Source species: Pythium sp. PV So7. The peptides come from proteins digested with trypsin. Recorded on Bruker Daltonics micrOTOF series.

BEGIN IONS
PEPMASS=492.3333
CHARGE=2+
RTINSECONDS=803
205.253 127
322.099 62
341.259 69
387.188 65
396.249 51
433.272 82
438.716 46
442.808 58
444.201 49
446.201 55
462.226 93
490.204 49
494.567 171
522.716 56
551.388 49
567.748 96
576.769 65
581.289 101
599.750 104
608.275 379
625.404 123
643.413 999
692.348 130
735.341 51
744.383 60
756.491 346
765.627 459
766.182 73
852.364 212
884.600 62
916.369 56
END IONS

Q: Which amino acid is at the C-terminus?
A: Lysine, K.

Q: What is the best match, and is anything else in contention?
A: VKLPLKGTK
Estimated confidence: 98%

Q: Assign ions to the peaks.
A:
* 433.272 = y4
* 643.413 = y6 +PL
* 756.491 = y7 +L
* 884.600 = y8 +K
* 442.808 = y8^2
* 341.259 = b3 +VKL
* 551.388 = b5 +PL
* 625.404 = y6-H2O

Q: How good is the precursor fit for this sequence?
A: The m/z should be 492.3342 in theory, so the error is -1.9 ppm.

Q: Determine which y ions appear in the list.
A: y4, y6, y7 and y8.

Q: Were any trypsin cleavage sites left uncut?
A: Missed sites: 2, after K2 and K6.